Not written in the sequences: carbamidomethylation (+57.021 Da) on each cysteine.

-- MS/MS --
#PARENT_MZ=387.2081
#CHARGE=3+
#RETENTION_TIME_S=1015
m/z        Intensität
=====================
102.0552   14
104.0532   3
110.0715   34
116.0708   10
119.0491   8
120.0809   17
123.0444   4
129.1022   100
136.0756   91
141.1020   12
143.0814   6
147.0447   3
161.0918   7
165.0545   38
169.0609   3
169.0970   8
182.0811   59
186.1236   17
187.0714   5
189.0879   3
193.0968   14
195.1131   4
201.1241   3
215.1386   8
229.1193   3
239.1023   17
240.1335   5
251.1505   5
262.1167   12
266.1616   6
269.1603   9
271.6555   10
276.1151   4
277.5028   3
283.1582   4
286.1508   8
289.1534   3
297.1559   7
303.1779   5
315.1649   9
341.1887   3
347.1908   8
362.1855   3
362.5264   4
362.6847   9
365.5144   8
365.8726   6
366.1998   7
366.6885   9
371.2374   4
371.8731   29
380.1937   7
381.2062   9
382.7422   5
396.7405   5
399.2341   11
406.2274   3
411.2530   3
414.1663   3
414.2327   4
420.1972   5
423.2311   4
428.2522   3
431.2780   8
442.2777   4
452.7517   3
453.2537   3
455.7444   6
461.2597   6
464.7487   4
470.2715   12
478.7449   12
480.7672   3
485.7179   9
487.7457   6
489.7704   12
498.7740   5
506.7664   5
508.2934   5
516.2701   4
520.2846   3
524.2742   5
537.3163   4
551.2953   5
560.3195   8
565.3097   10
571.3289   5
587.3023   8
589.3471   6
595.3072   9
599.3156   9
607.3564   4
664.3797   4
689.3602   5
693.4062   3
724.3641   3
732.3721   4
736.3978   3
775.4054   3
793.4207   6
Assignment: GKELHKVEGY
Certainty: 0.99
Mods: none
Chemical formula: C52H82N14O16
Theoretical neutral mass: 1158.6033 Da
Mass error: -0.7 ppm
Share of listed intensity explained: 40%
Measured neutral mass: 1158.602 Da
Order taken from the database: G1-K2
Assigned peaks:
136.0756 imm Y
182.0811 y1
110.0715 imm H
186.1236 b2
239.1023 y2
102.0552 imm E
478.7449 y8-H2O^2
489.7704 b9^2
565.3097 b5
595.3072 y5
381.2062 p-H2O^3
315.1649 b3
366.6885 y6^2
169.0970 b2-NH3
380.1937 int. ELH
297.1559 b3-H2O
461.2597 b8^2
487.7457 y8^2
396.7405 b7^2
414.2327 int. KVEG
283.1582 b5^2
732.3721 y6
423.2311 y7^2
537.3163 a5
453.2537 b8-NH3^2 M+1
428.2522 b4
289.1534 y5-H2O^2
693.4062 b6
452.7517 b8-NH3^2
480.7672 b9-H2O^2

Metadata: Organism: Homo sapiens. The digestion used chymotrypsin. Instrument: Q Exactive Plus, HCD.